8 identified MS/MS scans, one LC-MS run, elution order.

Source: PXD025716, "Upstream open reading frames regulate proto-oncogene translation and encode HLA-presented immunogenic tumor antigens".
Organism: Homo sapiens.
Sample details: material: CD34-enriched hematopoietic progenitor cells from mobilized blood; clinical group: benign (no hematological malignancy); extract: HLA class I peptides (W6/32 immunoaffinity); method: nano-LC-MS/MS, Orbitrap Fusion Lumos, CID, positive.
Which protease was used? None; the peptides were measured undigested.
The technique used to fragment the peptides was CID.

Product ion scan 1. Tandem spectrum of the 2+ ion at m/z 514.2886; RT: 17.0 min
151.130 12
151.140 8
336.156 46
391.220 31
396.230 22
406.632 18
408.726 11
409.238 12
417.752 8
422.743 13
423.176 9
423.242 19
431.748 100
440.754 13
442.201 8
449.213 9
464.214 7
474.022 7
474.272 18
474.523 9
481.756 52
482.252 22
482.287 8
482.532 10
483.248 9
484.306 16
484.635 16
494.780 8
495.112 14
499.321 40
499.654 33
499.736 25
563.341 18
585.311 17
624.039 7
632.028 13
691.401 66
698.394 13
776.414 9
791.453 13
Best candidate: KRKSSGFAF (85%)
Bond coverage: 2 of 8
Protein match: E3 ubiquitin-protein ligase TRIM22 (TRIM22, Q8IYM9)
Order taken from the database: K1-F7
Peaks accounted for:
151.130 12 none
151.140 8 none
336.156 46 none
391.220 31 none
396.230 22 b7++
406.632 18 none
408.726 11 none
409.238 12 none
417.752 8 none
422.743 13 b8-H2O++
423.176 9 none
423.242 19 b8-NH3++
431.748 100 b8++
440.754 13 none
442.201 8 none
449.213 9 none
464.214 7 none
474.022 7 none
474.272 18 none
474.523 9 none
481.756 52 none
482.252 22 none
482.287 8 none
482.532 10 none
483.248 9 none
484.306 16 none
484.635 16 none
494.780 8 none
495.112 14 none
499.321 40 none
499.654 33 none
499.736 25 none
563.341 18 none
585.311 17 none
624.039 7 none
632.028 13 none
691.401 66 none
698.394 13 none
776.414 9 none
791.453 13 b7+

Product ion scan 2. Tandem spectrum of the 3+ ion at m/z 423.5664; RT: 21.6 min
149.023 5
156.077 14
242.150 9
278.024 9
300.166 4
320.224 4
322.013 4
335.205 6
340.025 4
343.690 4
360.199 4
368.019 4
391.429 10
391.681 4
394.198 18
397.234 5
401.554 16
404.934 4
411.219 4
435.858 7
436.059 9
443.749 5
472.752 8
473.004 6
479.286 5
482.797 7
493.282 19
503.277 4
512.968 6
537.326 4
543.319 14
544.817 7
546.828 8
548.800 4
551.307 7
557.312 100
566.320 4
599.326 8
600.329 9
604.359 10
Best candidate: RRFPETVVQH (90%)
Bond coverage: 4 of 9
Protein match: Integrator complex subunit 10 (INTS10, Q9NVR2)
Order taken from the database: R1-E5, T6-V7
Peaks accounted for:
149.023 5 none
156.077 14 y1+
242.150 9 none
278.024 9 none
300.166 4 none
320.224 4 none
322.013 4 none
335.205 6 none
340.025 4 none
343.690 4 b5++
360.199 4 none
368.019 4 none
391.429 10 none
391.681 4 none
394.198 18 none
397.234 5 none
401.554 16 none
404.934 4 none
411.219 4 none
435.858 7 none
436.059 9 none
443.749 5 b7++
472.752 8 none
473.004 6 none
479.286 5 none
482.797 7 none
493.282 19 b8++
503.277 4 none
512.968 6 none
537.326 4 none
543.319 14 none
544.817 7 none
546.828 8 none
548.800 4 b9-NH3++
551.307 7 none
557.312 100 b9++
566.320 4 none
599.326 8 none
600.329 9 none
604.359 10 none

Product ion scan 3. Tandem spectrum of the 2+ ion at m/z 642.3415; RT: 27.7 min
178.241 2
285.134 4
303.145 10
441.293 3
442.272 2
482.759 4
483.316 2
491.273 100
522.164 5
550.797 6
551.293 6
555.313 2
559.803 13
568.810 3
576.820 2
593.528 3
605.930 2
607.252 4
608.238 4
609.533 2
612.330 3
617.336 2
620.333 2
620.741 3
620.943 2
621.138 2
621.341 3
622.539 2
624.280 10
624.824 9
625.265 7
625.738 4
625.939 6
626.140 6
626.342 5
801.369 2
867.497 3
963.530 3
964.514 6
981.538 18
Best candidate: GRIRHVFDHF (90%)
Bond coverage: 3 of 9
Protein match: Tumor necrosis factor alpha-induced protein 8-like protein 2 (TNFAIP8L2, Q6P589)
Order taken from the database: G1-R4, H5-D8
Peaks accounted for:
178.241 2 none
285.134 4 y2-H2O+
303.145 10 y2+
441.293 3 none
442.272 2 none
482.759 4 b8-NH3++
483.316 2 b4+
491.273 100 b8++
522.164 5 none
550.797 6 b9-H2O++
551.293 6 b9-NH3++
555.313 2 none
559.803 13 b9++
568.810 3 none
576.820 2 none
593.528 3 none
605.930 2 none
607.252 4 none
608.238 4 none
609.533 2 none
612.330 3 none
617.336 2 none
620.333 2 none
620.741 3 none
620.943 2 none
621.138 2 none
621.341 3 none
622.539 2 none
624.280 10 none
624.824 9 none
625.265 7 none
625.738 4 none
625.939 6 none
626.140 6 none
626.342 5 none
801.369 2 y6+
867.497 3 none
963.530 3 b8-H2O+
964.514 6 b8-NH3+
981.538 18 b8+

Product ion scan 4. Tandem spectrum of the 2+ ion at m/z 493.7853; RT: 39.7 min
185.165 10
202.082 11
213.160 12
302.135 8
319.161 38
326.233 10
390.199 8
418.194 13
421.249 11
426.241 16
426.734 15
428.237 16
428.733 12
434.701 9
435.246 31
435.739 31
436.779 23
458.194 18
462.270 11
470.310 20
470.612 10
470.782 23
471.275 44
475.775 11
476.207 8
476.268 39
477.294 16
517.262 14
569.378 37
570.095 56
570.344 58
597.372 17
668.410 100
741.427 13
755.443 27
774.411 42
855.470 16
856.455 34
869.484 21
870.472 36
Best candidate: VLDRLASNV (99%)
Bond coverage: 5 of 8
Order taken from the database: V1-L2, D3-L5
Peaks accounted for:
185.165 10 a2+
202.082 11 internal-SN
213.160 12 b2+
302.135 8 y3-NH3+
319.161 38 y3+
326.233 10 none
390.199 8 y4+
418.194 13 none
421.249 11 none
426.241 16 b8-H2O++
426.734 15 b8-NH3++
428.237 16 none
428.733 12 none
434.701 9 none
435.246 31 b8++
435.739 31 y8-NH3++
436.779 23 none
458.194 18 none
462.270 11 none
470.310 20 none
470.612 10 none
470.782 23 none
471.275 44 none
475.775 11 none
476.207 8 none
476.268 39 none
477.294 16 none
517.262 14 none
569.378 37 a5+
570.095 56 none
570.344 58 none
597.372 17 b5+
668.410 100 b6+
741.427 13 none
755.443 27 b7+
774.411 42 y7+
855.470 16 none
856.455 34 none
869.484 21 b8+
870.472 36 y8-NH3+

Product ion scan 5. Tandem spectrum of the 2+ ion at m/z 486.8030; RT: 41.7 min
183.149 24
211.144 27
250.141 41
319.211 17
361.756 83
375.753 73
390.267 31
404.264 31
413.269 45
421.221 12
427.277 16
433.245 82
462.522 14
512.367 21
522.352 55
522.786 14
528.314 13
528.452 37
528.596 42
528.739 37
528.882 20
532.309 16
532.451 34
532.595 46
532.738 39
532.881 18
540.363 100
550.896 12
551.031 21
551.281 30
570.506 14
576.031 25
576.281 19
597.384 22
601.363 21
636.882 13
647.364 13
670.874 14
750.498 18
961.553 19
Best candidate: ARAKIPLGF (99%)
Bond coverage: 5 of 8
Protein match: Dual E2 ubiquitin-conjugating enzyme/E3 ubiquitin-protein ligase BIRC6 (BIRC6, Q9NR09)
Order taken from the database: A1-K4
Peaks accounted for:
183.149 24 none
211.144 27 none
250.141 41 none
319.211 17 b6++
361.756 83 none
375.753 73 b7++
390.267 31 none
404.264 31 b8++
413.269 45 none
421.221 12 none
427.277 16 b4+
433.245 82 y4+
462.522 14 none
512.367 21 a5+
522.352 55 b5-H2O+
522.786 14 none
528.314 13 none
528.452 37 none
528.596 42 none
528.739 37 none
528.882 20 none
532.309 16 none
532.451 34 none
532.595 46 none
532.738 39 none
532.881 18 none
540.363 100 b5+
550.896 12 none
551.031 21 none
551.281 30 none
570.506 14 none
576.031 25 none
576.281 19 none
597.384 22 none
601.363 21 none
636.882 13 none
647.364 13 none
670.874 14 none
750.498 18 b7+
961.553 19 none

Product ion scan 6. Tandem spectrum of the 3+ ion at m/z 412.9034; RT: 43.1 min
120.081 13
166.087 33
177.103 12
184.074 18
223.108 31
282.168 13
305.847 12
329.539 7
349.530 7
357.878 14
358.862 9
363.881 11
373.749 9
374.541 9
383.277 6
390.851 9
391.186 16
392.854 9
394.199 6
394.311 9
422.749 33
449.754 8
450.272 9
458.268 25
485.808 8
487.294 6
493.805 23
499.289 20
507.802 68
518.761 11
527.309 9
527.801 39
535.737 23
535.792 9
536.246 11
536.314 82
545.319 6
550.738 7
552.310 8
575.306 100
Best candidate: RRRIFDAVGF (90%)
Bond coverage: 4 of 9
Protein match: Neurochondrin (NCDN, Q9UBB6)
Order taken from the database: R1-D6
Peaks accounted for:
120.081 13 immonium F
166.087 33 y1+
177.103 12 none
184.074 18 none
223.108 31 y2+
282.168 13 none
305.847 12 none
329.539 7 none
349.530 7 none
357.878 14 none
358.862 9 none
363.881 11 none
373.749 9 none
374.541 9 none
383.277 6 none
390.851 9 none
391.186 16 none
392.854 9 none
394.199 6 none
394.311 9 none
422.749 33 b6++
449.754 8 b7-NH3++
450.272 9 none
458.268 25 b7++
485.808 8 none
487.294 6 none
493.805 23 none
499.289 20 b8-NH3++
507.802 68 b8++
518.761 11 none
527.309 9 b9-H2O++
527.801 39 b9-NH3++
535.737 23 none
535.792 9 none
536.246 11 none
536.314 82 b9++
545.319 6 none
550.738 7 none
552.310 8 none
575.306 100 none

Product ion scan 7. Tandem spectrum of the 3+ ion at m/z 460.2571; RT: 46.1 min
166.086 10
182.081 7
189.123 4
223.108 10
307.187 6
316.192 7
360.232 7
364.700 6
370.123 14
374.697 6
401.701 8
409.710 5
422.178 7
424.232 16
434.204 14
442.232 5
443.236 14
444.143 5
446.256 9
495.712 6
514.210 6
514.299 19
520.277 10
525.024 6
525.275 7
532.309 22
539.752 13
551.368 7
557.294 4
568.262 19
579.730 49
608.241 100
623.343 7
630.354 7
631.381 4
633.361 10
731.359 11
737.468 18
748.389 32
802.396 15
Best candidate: KLYDIDVAKVNT (90%)
Bond coverage: 5 of 11
Protein match: Large ribosomal subunit protein uL23 (RPL23A, P62750)
Order taken from the database: K1-D4, A8-N11
Peaks accounted for:
166.086 10 none
182.081 7 none
189.123 4 none
223.108 10 none
307.187 6 y6-H2O++
316.192 7 y6++
360.232 7 none
364.700 6 y7-H2O++
370.123 14 none
374.697 6 b6++
401.701 8 none
409.710 5 none
422.178 7 none
424.232 16 b7++
434.204 14 none
442.232 5 none
443.236 14 none
444.143 5 none
446.256 9 none
495.712 6 none
514.210 6 none
514.299 19 y5-H2O+
520.277 10 b4+
525.024 6 none
525.275 7 none
532.309 22 y5+
539.752 13 none
551.368 7 none
557.294 4 none
568.262 19 none
579.730 49 none
608.241 100 none
623.343 7 none
630.354 7 b11++
631.381 4 y6+
633.361 10 b5+
731.359 11 b6-NH3+
737.468 18 none
748.389 32 b6+
802.396 15 none

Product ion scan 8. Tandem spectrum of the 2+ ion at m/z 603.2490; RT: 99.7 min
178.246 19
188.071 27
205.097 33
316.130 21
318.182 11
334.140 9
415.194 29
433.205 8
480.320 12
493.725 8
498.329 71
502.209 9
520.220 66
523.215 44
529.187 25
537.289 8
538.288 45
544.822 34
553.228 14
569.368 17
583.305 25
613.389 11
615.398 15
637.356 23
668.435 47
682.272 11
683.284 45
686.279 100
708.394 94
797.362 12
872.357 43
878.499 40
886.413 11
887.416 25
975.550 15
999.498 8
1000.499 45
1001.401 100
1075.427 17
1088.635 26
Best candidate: (-17.03)-QEGPQYWEW (99%)
Bond coverage: 4 of 8
Protein match: HLA class I histocompatibility antigen, alpha chain F (HLA-F, P30511)
Order taken from the database: Q1-Q5
Peaks accounted for:
178.246 19 none
188.071 27 none
205.097 33 y1+
316.130 21 y2-H2O+
318.182 11 none
334.140 9 y2+
415.194 29 none
433.205 8 none
480.320 12 none
493.725 8 none
498.329 71 none
502.209 9 y3-H2O+
520.220 66 y3+
523.215 44 b5+
529.187 25 none
537.289 8 none
538.288 45 none
544.822 34 none
553.228 14 none
569.368 17 none
583.305 25 none
613.389 11 none
615.398 15 none
637.356 23 none
668.435 47 none
682.272 11 none
683.284 45 y4+
686.279 100 b6+
708.394 94 none
797.362 12 none
872.357 43 b7+
878.499 40 none
886.413 11 none
887.416 25 none
975.550 15 none
999.498 8 none
1000.499 45 none
1001.401 100 b8+
1075.427 17 none
1088.635 26 none
Apparently also in the isolation window: TLLGLAVGSYLV (2+), giving b5+ 498.33, y5+ 538.29, b6+ 569.37, y6+ 637.36, b7+ 668.44, y7+ 708.39, y9+ 878.50, b10+ 975.55, b11+ 1088.64